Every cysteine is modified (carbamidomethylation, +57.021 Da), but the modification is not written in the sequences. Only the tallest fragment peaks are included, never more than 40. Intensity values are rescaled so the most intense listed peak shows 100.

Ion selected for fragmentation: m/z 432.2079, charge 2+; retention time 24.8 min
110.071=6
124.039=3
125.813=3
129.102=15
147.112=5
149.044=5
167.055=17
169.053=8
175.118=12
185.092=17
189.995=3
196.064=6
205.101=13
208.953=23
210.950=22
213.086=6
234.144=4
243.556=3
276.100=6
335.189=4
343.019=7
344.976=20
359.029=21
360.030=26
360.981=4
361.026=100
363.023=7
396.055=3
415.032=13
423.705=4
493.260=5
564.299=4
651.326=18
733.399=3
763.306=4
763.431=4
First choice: DPSASATSK
Chance of being right: 90%
Runners-up: none in contention
Mods: none; Elemental formula: C34H58N10O16; Calculated mass: 862.4032 Da; Mass error: -2.3 ppm; Cleavages seen: 6 of 8; Precursor neutral mass: 862.401 Da
Marked peaks:
129.102 → y1-H2O
147.112 → y1
185.092 → a2
213.086 → b2
234.144 → y2
335.189 → y3
493.260 → y5
564.299 → y6
651.326 → y7

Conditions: The sample was prepared from Mus musculus. Sample conditions: strain: E14 embryonic stem cells; material: nuclear extract; genotype: endogenous N-terminal FLAG-HA-tagged Kat6b; treatment: FLAG affinity purification, bait KAT6B; extract: anti-FLAG pull-down eluate, in-gel trypsin digest. Proteolysis: trypsin. Fragmentation by HCD; spectra measured on Orbitrap Fusion Lumos.